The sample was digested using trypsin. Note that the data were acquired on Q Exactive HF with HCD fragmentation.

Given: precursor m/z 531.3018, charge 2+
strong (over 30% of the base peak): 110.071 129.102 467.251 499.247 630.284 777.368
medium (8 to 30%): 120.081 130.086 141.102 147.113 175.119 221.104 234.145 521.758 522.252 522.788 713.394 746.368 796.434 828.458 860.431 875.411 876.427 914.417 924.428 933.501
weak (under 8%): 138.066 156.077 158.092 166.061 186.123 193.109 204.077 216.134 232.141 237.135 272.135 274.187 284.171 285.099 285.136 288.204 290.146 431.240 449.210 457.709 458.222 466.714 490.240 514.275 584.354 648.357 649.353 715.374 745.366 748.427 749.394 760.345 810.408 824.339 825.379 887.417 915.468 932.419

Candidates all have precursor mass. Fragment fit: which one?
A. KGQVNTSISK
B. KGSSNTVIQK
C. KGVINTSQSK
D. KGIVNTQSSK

KGQVNTSISK, option A.

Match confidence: very high, 99%
Matched peaks:
y1: 147.113
y2: 234.145
y6: 649.353
y7: 748.427
y9: 933.501
y9^2: 467.251
b2: 186.123
b7: 715.374
b8: 828.458
y1-H2O: 129.102
y1-NH3: 130.086
y2-H2O: 216.134
p-NH3^2: 522.788